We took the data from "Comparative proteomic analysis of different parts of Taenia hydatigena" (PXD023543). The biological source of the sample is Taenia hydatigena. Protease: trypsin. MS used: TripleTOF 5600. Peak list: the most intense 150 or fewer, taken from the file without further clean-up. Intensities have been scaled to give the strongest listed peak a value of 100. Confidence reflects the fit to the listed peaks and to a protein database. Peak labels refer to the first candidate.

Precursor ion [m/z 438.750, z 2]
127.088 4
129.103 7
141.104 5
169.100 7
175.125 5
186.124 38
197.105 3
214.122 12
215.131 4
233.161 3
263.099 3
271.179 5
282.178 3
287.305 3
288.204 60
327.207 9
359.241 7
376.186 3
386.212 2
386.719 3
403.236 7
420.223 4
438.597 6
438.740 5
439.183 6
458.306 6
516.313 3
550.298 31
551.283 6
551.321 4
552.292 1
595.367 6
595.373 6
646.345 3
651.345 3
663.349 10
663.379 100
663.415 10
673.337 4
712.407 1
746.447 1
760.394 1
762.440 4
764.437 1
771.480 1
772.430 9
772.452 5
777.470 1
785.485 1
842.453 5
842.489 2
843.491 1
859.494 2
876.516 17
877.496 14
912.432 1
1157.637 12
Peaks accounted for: [(288.204, "y2"), (403.236, "y3"), (550.298, "y4"), (663.379, "y5"), (762.440, "y6"), (214.122, "b2"), (327.207, "b3"), (271.179, "y2-NH3"), (386.212, "y3-NH3"), (646.345, "y5-NH3"), (186.124, "a2"), (376.186, "internal-LFD")]
Top hit: NVLFDLR (prob. 50%); or NVLFDIR (prob. 50%)
I/L variants: identical fragment masses.